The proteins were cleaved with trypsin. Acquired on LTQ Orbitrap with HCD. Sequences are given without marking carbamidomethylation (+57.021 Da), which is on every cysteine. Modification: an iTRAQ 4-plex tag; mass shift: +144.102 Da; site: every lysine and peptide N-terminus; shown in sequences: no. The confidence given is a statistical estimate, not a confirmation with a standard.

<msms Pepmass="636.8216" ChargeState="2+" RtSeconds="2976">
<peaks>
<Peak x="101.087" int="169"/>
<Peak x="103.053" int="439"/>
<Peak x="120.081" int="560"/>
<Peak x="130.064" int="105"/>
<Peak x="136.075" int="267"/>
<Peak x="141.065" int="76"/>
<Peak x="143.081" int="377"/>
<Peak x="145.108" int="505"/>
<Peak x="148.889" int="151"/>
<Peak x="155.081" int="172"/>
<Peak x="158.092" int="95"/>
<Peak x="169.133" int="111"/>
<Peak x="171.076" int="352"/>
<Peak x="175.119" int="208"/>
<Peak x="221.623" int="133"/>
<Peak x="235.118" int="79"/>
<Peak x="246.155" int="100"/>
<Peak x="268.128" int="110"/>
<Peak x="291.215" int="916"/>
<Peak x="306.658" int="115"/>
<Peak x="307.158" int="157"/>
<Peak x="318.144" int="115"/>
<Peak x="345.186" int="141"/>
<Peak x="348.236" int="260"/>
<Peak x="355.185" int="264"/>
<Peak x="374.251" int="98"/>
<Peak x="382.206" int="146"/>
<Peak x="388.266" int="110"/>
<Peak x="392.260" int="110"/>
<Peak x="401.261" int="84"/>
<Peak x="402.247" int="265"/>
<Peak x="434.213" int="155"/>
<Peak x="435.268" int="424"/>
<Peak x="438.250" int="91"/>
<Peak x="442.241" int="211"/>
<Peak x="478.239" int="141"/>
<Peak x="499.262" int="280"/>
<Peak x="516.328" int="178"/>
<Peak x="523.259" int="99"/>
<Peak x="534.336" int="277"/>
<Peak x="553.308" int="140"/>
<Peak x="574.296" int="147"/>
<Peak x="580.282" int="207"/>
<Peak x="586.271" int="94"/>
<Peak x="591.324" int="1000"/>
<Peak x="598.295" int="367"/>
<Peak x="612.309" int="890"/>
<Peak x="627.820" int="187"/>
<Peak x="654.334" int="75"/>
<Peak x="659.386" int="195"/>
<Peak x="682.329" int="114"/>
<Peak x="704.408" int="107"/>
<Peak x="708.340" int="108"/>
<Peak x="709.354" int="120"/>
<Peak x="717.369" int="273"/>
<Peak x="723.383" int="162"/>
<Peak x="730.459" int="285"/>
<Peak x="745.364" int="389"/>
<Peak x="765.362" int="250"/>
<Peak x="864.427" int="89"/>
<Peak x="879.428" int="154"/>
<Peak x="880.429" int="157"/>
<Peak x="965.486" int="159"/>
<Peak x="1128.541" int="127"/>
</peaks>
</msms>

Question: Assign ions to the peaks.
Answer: 175.12 is y1, 591.32 is y5, 704.41 is y6, 965.49 is y8, 682.33 is b4, 158.09 is y1-NH3, 574.30 is y5-NH3, 627.82 is precursor-H2O^2, 136.08 is imm(Y), 145.11 is tag ion

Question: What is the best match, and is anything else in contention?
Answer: YTCLPGYVR
Assignment confidence: 90%

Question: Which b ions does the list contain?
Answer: b4.

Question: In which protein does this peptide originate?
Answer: C4b-binding protein alpha chain (C4BPA, P04003), residues 79 to 87.